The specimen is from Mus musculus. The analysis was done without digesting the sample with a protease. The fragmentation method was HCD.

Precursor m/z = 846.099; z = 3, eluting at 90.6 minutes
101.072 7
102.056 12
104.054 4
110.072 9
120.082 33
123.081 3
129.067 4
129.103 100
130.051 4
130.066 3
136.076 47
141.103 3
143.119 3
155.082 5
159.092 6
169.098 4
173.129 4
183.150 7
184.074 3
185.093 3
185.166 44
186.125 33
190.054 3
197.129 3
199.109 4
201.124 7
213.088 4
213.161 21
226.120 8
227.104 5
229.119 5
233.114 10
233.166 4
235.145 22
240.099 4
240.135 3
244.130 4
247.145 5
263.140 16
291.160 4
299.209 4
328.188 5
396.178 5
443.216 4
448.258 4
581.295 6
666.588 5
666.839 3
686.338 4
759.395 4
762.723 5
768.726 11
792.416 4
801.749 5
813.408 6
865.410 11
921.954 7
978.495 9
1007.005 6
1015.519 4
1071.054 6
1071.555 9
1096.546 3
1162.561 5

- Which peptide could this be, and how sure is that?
  VLDDKDYFLFRDSDILGKYVD [0.99]

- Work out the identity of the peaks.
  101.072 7 none
102.056 12 none
104.054 4 none
110.072 9 none
120.082 33 imm. F
123.081 3 none
129.067 4 none
129.103 100 none
130.051 4 none
130.066 3 none
136.076 47 imm. Y
141.103 3 none
143.119 3 none
155.082 5 none
159.092 6 none
169.098 4 none
173.129 4 none
183.150 7 none
184.074 3 none
185.093 3 none
185.166 44 a2
186.125 33 none
190.054 3 none
197.129 3 none
199.109 4 none
201.124 7 none
213.088 4 none
213.161 21 b2
226.120 8 none
227.104 5 none
229.119 5 none
233.114 10 y2
233.166 4 none
235.145 22 none
240.099 4 none
240.135 3 none
244.130 4 none
247.145 5 none
263.140 16 none
291.160 4 none
299.209 4 LGK internal
328.188 5 b3
396.178 5 y3
443.216 4 b4
448.258 4 GKYV internal
581.295 6 y5
666.588 5 none
666.839 3 none
686.338 4 b6
759.395 4 none
762.723 5 none
768.726 11 none
792.416 4 none
801.749 5 none
813.408 6 none
865.410 11 b14(2+)
921.954 7 b15(2+)
978.495 9 b16(2+)
1007.005 6 b17(2+)
1015.519 4 none
1071.054 6 b18(2+)
1071.555 9 b18(2+)+i
1096.546 3 y18-NH3(2+)
1162.561 5 y19(2+)

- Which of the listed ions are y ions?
  y2, y3, y5 and y19.

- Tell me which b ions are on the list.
  b2, b3, b4, b6, b14, b15, b16, b17 and b18.